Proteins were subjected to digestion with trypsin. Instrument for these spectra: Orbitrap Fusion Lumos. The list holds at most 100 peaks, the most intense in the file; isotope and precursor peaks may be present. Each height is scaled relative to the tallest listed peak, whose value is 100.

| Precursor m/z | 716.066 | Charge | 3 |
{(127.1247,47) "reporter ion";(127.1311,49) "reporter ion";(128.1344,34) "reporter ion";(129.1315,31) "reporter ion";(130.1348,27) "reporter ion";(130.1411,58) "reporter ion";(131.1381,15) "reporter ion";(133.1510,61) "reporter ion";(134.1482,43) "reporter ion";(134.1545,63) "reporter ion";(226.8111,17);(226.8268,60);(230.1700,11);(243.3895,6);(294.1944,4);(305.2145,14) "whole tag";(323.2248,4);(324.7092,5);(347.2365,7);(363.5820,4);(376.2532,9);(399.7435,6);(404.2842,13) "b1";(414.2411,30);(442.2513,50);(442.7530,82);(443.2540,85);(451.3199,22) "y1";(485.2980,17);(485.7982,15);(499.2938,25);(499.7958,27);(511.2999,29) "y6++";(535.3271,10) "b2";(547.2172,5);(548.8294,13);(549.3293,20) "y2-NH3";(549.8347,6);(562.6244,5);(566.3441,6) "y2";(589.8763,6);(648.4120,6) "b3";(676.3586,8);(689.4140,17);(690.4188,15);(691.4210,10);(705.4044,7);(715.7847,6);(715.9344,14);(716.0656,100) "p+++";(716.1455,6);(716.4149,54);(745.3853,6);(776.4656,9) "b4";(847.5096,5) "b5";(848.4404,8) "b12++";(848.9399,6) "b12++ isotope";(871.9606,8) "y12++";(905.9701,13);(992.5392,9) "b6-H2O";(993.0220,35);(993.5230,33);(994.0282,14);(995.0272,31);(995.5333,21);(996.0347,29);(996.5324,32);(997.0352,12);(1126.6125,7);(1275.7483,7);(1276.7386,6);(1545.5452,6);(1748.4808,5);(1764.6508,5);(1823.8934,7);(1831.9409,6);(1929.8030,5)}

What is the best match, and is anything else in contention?
[TMTpro]-VMLQAYDEGRLDK[TMTpro] (firm, 99%)

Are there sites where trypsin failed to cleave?
1, namely after R10.